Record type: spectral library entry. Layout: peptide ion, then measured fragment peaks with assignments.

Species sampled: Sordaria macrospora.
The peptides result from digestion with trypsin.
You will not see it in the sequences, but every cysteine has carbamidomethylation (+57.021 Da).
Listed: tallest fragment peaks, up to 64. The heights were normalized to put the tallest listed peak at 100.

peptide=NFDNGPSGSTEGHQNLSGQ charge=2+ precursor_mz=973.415
(147.076, 45) y1
(187.071, 13) y2-NH3
(204.098, 34) y2
(217.098, 13)
(234.123, 100) a2
(245.091, 12) b2-NH3
(262.119, 67) b2
(291.128, 32) y3
(342.109, 8)
(359.138, 15) b3-H2O
(360.122, 10) b3-NH3
(377.146, 32) b3
(387.130, 8)
(404.212, 10) y4
(444.151, 6)
(446.167, 8)
(491.186, 11) b4
(531.184, 18) b5-NH3
(548.208, 35) b5
(549.205, 5)
(550.273, 7)
(658.815, 11)
(697.272, 7)
(715.272, 9) b7-NH3
(754.302, 9)
(755.276, 5)
(783.365, 5) y7
(811.336, 19)
(823.367, 14) y8-NH3
(840.394, 44) y8
(867.391, 7)
(924.386, 18)
(969.425, 16) y9
(1011.436, 5)
(1053.443, 9) y10-NH3
(1070.486, 29) y10
(1109.491, 6)
(1136.467, 9)
(1157.507, 21) y11
(1166.501, 9)
(1197.503, 18) y12-NH3
(1200.464, 5)
(1214.543, 39) y12
(1237.499, 5)
(1253.539, 7)
(1280.567, 5)
(1284.532, 5) y13-NH3
(1301.556, 26) y13
(1317.589, 16)
(1381.578, 22) y14-NH3
(1395.576, 8)
(1398.623, 51) y14
(1438.604, 11) y15-NH3
(1439.575, 6)
(1455.638, 33) y15
(1456.641, 45) y15 13C
(1526.583, 8)
(1535.616, 6)
(1543.594, 12)
(1552.643, 9) y16-NH3
(1570.696, 23)
(1656.684, 10)
(1668.657, 5)
(1685.721, 22)
Reliability: 99%

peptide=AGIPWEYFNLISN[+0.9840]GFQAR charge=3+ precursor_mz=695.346
(175.119, 3) y1
(200.139, 1)
(246.155, 2) y2
(256.144, 4) internal-PW-CO
(262.118, 3) internal-FN
(284.140, 7) internal-PW
(374.213, 2) y3
(390.683, 1) y7 2+
(413.182, 10) internal-PWE
(425.182, 2) internal-YFN
(521.280, 3) y4
(538.264, 2) internal-YFNL
(576.242, 9) internal-PWEY
(578.304, 32) y5
(654.320, 1) b6
(676.306, 3) y6-NH3
(693.330, 19) y6
(723.311, 3) internal-PWEYF
(762.360, 3) y7-H2O
(763.345, 5) y7-NH3
(780.362, 100) y7
(817.381, 1) b7
(820.329, 5)
(837.359, 12) internal-PWEYFN
(893.447, 15) y8
(922.441, 3)
(933.414, 3)
(950.442, 12)
(964.450, 1) b8
(1006.522, 2) y9
(1061.472, 2) b9-NH3
(1078.497, 7) b9
(1120.568, 1) y10
(1191.581, 5) b10
(1268.636, 1)
(1431.690, 1)
Reliability: 99%

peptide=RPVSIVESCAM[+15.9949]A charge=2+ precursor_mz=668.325
(110.071, 8)
(120.081, 16)
(129.102, 16)
(133.043, 14) imm C(cam)
(138.055, 10)
(147.112, 8)
(173.092, 31) y2-CH4SO
(185.165, 10)
(201.124, 9)
(202.053, 9)
(213.159, 11)
(219.079, 30) y2-H2O
(225.043, 7)
(229.119, 8)
(237.090, 72) y2
(239.095, 10)
(244.129, 13) y3-CH4SO
(285.007, 7)
(290.146, 8)
(300.155, 7)
(301.837, 6)
(308.128, 21) y3
(319.105, 7) internal-SCA
(326.710, 9) b6 2+
(333.104, 9)
(353.229, 8) b3
(355.070, 10)
(359.028, 66)
(391.232, 27) b7 2+
(425.738, 6) b8-H2O 2+
(429.087, 6)
(434.255, 6)
(434.747, 11) b8 2+
(443.260, 10)
(460.253, 50)
(466.141, 7) internal-SCAM[+15.9949]
(469.259, 11)
(474.254, 7)
(504.777, 23)
(505.759, 13) b9-H2O 2+
(525.353, 11) a5
(550.281, 10) b10 2+
(553.345, 23) b5
(600.804, 6)
(624.415, 14) a6
(636.324, 100) parent-CH4SO 2+
(652.414, 53) b6
(687.363, 7)
(711.133, 14)
(753.458, 8) a7
(781.459, 58) b7
(831.455, 11)
(850.486, 13) b8-H2O
(859.168, 18)
(864.387, 6)
(868.490, 30) b8
(937.511, 26)
(1000.524, 25) a9
(1028.517, 38) b9
(1071.559, 54) a10
(1081.547, 6) b10-H2O
(1099.556, 75) b10
(1123.479, 7)
(1253.627, 17)
Reliability: 99%